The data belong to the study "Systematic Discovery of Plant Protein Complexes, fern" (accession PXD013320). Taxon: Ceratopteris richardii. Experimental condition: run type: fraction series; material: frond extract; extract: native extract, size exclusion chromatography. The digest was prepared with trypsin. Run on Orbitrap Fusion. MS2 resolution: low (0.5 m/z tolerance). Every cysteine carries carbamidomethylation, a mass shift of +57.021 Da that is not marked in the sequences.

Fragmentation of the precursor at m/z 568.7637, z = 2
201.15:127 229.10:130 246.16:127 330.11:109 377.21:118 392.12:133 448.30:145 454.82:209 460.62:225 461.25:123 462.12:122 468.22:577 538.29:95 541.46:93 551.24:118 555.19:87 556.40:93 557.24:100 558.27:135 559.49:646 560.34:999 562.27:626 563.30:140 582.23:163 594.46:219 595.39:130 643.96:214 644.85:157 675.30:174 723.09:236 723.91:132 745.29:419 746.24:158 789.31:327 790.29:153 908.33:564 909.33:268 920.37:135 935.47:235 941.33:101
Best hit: DTMNINAMAR
Confidence: 0.99
Lower-ranked matches: none found
Mods: none
Molecular formula: C44H77N15O16S2
Mass error: +1.3 ppm
Cleavages seen: 7 of 9
Observed mass: 1135.513 Da
Order not shown by the fragments: D1-T2, A9-R10
Marked peaks: 559.49 (parent-18(2+)), 562.27 (y5), 789.31 (y7), 460.62 (y8(2+)), 675.30 (y6), 790.29 (y7 isotope), 448.30 (y4), 563.30 (y5 isotope), 558.27 (b5-17), 920.37 (y8), 229.10 (y2-17), 246.16 (y2), 462.12 (b4), 377.21 (y3), 330.11 (b3-18), 557.24 (b5-18)